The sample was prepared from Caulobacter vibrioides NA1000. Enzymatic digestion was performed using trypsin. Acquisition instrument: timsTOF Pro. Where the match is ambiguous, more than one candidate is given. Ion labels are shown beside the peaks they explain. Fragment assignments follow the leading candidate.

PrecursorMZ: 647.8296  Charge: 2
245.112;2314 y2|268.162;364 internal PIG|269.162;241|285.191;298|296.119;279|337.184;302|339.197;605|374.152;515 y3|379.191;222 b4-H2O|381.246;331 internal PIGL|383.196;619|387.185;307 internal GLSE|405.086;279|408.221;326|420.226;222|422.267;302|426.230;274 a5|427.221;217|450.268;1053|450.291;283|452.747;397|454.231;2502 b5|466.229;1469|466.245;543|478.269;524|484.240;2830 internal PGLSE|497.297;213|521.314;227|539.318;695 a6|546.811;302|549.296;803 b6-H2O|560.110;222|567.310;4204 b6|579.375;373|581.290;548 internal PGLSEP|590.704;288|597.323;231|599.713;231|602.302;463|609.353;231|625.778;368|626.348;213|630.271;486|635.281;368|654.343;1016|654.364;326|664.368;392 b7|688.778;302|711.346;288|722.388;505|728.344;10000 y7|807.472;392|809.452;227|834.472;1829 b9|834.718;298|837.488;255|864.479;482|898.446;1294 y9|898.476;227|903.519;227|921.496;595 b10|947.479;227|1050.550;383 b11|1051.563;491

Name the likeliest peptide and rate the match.
DAPIGLPGLSEPE
Confidence: high, 99%

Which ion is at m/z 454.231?
The peak at m/z 454.231 is b5: the first 5 residues (DAPIG), charge 1+.

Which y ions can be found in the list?
y2, y3, y7 and y9.

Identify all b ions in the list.
b5, b6, b7, b9, b10 and b11.